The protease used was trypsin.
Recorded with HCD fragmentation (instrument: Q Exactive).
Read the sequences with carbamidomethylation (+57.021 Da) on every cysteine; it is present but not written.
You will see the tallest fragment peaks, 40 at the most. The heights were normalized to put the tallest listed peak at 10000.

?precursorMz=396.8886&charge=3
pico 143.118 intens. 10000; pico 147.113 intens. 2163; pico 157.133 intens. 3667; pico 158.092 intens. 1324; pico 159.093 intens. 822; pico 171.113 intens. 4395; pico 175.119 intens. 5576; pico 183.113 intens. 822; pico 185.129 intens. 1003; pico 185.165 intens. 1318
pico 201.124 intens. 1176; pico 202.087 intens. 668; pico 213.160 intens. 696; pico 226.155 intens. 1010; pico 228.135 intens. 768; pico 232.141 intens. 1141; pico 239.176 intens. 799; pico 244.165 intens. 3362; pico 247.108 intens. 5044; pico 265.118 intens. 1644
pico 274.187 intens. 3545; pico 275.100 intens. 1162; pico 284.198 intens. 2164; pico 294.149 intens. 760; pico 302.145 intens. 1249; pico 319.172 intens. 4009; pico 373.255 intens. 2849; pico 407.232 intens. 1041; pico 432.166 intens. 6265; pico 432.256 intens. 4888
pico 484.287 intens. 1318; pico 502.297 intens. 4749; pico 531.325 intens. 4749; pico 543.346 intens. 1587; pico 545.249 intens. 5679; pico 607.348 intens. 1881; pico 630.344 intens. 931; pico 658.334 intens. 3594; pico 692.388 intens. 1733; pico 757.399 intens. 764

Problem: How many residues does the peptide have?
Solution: Length: 10 residues.

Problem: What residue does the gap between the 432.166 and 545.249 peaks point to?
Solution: The distance between the peaks is 113.083, which fits the residue mass of leucine or isoleucine (L/I), 113.084.

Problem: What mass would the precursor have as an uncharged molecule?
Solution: 1187.644 Da, calculated as (m/z − 1.00728) × 3.

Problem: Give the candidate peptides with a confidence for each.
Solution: RCDIIVISGR [99%]

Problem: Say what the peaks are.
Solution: y1-17 158.09 | y1 175.12 | y2 232.14 | y3-17 302.15 | y3 319.17 | b3 432.17 | y4 432.26 | y5 531.33 | b4 545.25 | b5 658.33 | b6 757.40

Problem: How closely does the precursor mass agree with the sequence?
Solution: The mass error is -0.4 ppm, as the calculated m/z is 396.8888.

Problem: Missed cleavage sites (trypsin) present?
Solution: The chain stayed uncut after R1, which makes 1.

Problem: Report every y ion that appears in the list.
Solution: y1, y2, y3, y4 and y5.

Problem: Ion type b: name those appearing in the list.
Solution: b3, b4, b5 and b6.